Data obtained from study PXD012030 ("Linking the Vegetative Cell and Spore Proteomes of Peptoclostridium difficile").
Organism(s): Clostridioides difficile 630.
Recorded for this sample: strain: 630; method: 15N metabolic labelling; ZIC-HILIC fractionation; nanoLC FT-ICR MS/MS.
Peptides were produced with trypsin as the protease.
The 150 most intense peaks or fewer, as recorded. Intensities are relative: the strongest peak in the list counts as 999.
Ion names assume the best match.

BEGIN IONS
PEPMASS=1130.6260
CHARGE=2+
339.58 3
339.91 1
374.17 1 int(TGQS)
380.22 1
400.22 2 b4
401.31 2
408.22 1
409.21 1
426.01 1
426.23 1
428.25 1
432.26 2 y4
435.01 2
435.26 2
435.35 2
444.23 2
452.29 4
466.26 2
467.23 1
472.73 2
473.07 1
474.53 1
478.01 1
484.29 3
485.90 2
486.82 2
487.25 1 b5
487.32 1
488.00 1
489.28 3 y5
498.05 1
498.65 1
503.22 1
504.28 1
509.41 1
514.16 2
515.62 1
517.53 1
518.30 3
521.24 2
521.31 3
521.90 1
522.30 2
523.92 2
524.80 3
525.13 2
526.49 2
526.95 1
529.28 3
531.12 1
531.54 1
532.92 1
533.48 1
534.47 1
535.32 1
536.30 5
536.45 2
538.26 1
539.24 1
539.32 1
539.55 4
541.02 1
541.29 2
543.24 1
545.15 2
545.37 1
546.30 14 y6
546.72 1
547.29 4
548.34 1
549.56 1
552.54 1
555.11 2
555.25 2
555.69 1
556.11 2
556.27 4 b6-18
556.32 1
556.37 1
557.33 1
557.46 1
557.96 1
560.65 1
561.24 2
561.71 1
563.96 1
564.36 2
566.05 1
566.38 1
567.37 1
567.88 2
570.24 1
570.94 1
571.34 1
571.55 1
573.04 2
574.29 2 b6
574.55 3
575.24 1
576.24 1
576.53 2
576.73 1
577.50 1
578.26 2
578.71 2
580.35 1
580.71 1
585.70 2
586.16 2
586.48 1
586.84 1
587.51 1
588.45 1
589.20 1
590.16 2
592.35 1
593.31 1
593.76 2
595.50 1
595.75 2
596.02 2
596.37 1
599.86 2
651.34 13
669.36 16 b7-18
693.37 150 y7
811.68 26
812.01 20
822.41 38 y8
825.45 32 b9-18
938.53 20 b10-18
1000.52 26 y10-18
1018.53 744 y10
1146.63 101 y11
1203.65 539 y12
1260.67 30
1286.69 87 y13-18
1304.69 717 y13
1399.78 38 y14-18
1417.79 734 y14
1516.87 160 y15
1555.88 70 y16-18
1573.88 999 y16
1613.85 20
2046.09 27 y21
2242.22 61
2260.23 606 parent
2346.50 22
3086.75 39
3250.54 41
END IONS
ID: LTGQSSIGVITGKPVEFGGSLGR
Assignment confidence: 0.99
Chemical formula: C99H166N28O32 | Calculated monoisotopic mass: 2259.2223 Da | Precursor mass error: +6.7 ppm | Neutral mass: 2259.237 Da